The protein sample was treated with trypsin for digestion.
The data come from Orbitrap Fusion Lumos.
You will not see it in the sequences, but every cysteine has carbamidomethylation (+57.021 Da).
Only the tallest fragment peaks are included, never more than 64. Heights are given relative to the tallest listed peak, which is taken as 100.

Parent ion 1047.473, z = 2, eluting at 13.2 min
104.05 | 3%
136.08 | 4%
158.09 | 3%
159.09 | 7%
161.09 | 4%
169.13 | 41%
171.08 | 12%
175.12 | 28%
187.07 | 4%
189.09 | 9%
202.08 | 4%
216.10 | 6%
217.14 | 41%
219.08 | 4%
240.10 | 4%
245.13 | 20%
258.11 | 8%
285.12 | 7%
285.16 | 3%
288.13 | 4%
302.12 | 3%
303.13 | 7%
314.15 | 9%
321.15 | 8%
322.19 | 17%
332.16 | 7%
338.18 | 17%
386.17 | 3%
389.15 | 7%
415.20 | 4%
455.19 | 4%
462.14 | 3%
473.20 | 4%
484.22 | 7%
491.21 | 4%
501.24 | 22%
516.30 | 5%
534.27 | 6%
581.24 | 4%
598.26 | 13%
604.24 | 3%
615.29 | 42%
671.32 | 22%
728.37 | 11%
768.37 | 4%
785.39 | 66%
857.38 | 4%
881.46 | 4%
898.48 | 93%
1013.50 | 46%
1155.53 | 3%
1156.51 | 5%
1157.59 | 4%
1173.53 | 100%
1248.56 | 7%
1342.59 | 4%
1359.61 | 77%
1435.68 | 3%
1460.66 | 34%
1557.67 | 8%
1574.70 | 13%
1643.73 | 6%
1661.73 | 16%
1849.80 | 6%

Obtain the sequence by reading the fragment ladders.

The precursor at m/z 1047.473 with charge 2+ has a neutral mass of 2092.931 Da.

y series, C-terminal end first, starting from the mass of water plus a proton (19.018):
y1 175.12: +156.10 = R
y2 338.18: +163.06 = Y
y3 501.24: +163.06 = Y
y4 615.29: +114.05 = N
y5 728.37: +113.08 = L/I
y6 785.39: +57.02 = G
y7 898.48: +113.09 = L/I
y8 1013.50: +115.02 = D
y9 1173.53: +160.03 = C(+57.02)
y10 1359.61: +186.08 = W
y11 1460.66: +101.05 = T
y12 1574.70: +114.04 = N
y13 1661.73: +87.03 = S
y15 1849.80: +188.07 = a mass that would fit G + M, or S + T
Final y -> MH+: 244.14 = a mass that would fit F + P, or L/I + M

We read the b series from the N-terminus, starting from a proton (1.007):
b2 245.13: +244.12 = a mass that would fit F + P, or L/I + M
b3 332.16: +87.03 = S

Between the cleavages of b 332.16 and y 1661.73, by the precursor mass: 101.06 = T

Combined: [gap 244.12]STSNTWCDLGLNYYR. These steps give only the mass of each gap. I and L are not distinguished.

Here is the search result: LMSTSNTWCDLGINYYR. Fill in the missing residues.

LM accounts for the 244.12 gap (calc. 244.125).
Total: 2092.935 Da calculated, 2092.931 Da from the precursor.

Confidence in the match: confident
Explained peaks: imm. M at 104.05 | imm. Y at 136.08 | y1-NH3 at 158.09 | imm. W at 159.09 | int(ST-CO) at 161.09 | int(ST-H2O) at 171.08 | y1 at 175.12 | int(ST) at 189.09 | int(SN) at 202.08 | int(NT) at 216.10 | a2 at 217.14 | int(MS) at 219.08 | b2 at 245.13 | int(TSN-H2O) at 285.12 | int(GIN) at 285.16 | int(TW) at 288.13 | int(TSN) at 303.13 | b3-H2O at 314.15 | y2-NH3 at 321.15 | b3 at 332.16 | y2 at 338.18 | b4-H2O at 415.20 | int(WCD) at 462.14 | y3-NH3 at 484.22 | y3 at 501.24 | y4-NH3 at 598.26 | y4 at 615.29 | y5 at 728.37 | y6-NH3 at 768.37 | y6 at 785.39 | y7-NH3 at 881.46 | y7 at 898.48 | y8 at 1013.50 | y9-H2O at 1155.53 | y9-NH3 at 1156.51 | y9 at 1173.53 | y10-NH3 at 1342.59 | y10 at 1359.61 | y11 at 1460.66 | y12-NH3 at 1557.67 | y12 at 1574.70 | y13-H2O at 1643.73 | y13 at 1661.73 | y15 at 1849.80